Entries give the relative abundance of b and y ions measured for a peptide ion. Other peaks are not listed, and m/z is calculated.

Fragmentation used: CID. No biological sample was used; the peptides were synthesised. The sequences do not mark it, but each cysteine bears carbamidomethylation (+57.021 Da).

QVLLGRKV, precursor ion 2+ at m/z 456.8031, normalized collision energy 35
#1 228.13 300 (b2)
#2 230.16 30 (y4 2+)
#3 246.18 180 (y2)
#4 286.70 100 (y5 2+)
#5 334.22 30 (b6 2+)
#6 341.22 230 (b3)
#7 343.24 200 (y6 2+)
#8 392.77 100 (y7 2+)
#9 398.26 320 (b7 2+)
#10 402.28 60 (y3)
#11 459.30 30 (y4)
#12 511.32 20 (b5)
#13 572.39 430 (y5)
#14 667.42 70 (b6)
#15 685.47 999 (y6)
#16 784.54 40 (y7)
#17 795.52 50 (b7)

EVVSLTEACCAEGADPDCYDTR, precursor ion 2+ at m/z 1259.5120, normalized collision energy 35
#1 528.30 10 (b5)
#2 554.26 30 (y4)
#3 629.35 10 (b6)
#4 714.29 160 (y5)
#5 829.31 40 (y6)
#6 845.30 10 (y14 2+)
#7 880.82 10 (y15 2+)
#8 926.37 999 (y7)
#9 989.46 40 (b9)
#10 995.86 40 (y17 2+)
#11 1041.39 629 (y8)
#12 1052.41 30 (y18 2+)
#13 1095.92 50 (y19 2+)
#14 1112.43 100 (y9)
#15 1145.46 40 (y20 2+)
#16 1149.49 60 (b10)
#17 1169.45 619 (y10)
#18 1194.99 20 (y21 2+)
#19 1220.53 70 (b11)
#20 1298.50 160 (y11)
#21 1349.57 150 (b12)
#22 1369.53 110 (y12)
#23 1406.59 50 (b13)
#24 1477.63 210 (b14)
#25 1529.56 130 (y13)
#26 1592.66 360 (b15)
#27 1689.71 170 (b16)
#28 1760.63 170 (y15)
#29 1804.74 40 (b17)
#30 1889.67 50 (y16)
#31 1964.77 20 (b18)
#32 1990.72 80 (y17)

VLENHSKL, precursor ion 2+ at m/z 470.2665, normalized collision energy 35
#1 213.16 376 (b2)
#2 242.65 21 (y4 2+)
#3 260.20 107 (y2)
#4 299.67 32 (y5 2+)
#5 340.67 21 (b6 2+)
#6 342.20 75 (b3)
#7 347.23 172 (y3)
#8 364.19 161 (y6 2+)
#9 404.72 752 (b7 2+)
#10 420.73 634 (y7 2+)
#11 456.25 107 (b4)
#12 484.29 107 (y4)
#13 593.30 183 (b5)
#14 598.33 290 (y5)
#15 680.34 118 (b6)
#16 727.37 999 (y6)
#17 808.43 107 (b7)
#18 840.46 118 (y7)

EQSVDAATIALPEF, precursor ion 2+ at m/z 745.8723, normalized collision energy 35
#1 392.18 999 (y3)
#2 444.21 10 (b4)
#3 505.27 370 (y4)
#4 559.24 20 (b5)
#5 576.30 500 (y5)
#6 630.27 60 (b6)
#7 689.39 210 (y6)
#8 701.31 619 (b7)
#9 790.43 220 (y7)
#10 802.36 140 (b8)
#11 861.47 80 (y8)
#12 915.44 609 (b9)
#13 932.51 10 (y9)
#14 986.48 340 (b10)
#15 1047.54 30 (y10)
#16 1099.56 729 (b11)
#17 1196.62 10 (b12)
#18 1325.66 10 (b13)

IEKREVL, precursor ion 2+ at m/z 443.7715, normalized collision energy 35
#1 132.10 30 (y1)
#2 231.17 50 (y2)
#3 243.13 450 (b2)
#4 322.71 969 (y5 2+)
#5 328.69 60 (b5 2+)
#6 360.21 30 (y3)
#7 371.23 20 (b3)
#8 378.22 739 (b6 2+)
#9 387.23 939 (y6 2+)
#10 516.31 200 (y4)
#11 527.33 30 (b4)
#12 644.41 999 (y5)
#13 656.37 100 (b5)
#14 755.44 160 (b6)
#15 773.45 300 (y6)

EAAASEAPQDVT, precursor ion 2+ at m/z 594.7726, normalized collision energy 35
#1 343.16 30 (b4)
#2 430.19 61 (b5)
#3 559.27 999 (y5)
#4 630.27 969 (b7)
#5 727.33 61 (b8)
#6 759.35 61 (y7)
#7 846.38 91 (y8)
#8 855.38 91 (b9)
#9 970.41 393 (b10)
#10 1069.48 182 (b11)

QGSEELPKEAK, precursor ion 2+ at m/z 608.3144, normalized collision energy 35
#1 218.15 400 (y2)
#2 572.34 999 (y5)
#3 685.42 400 (y6)
#4 814.47 200 (y7)
#5 998.48 400 (b9)
#6 1069.52 200 (b10)

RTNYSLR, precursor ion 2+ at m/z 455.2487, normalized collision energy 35
#1 175.12 652 (y1)
#2 288.20 87 (y2)
#3 372.20 130 (b3)
#4 375.24 87 (y3)
#5 377.20 87 (y6 2+)
#6 535.26 174 (b4)
#7 538.30 87 (y4)
#8 622.29 391 (b5)
#9 652.34 217 (y5)
#10 735.38 999 (b6)
#11 753.39 478 (y6)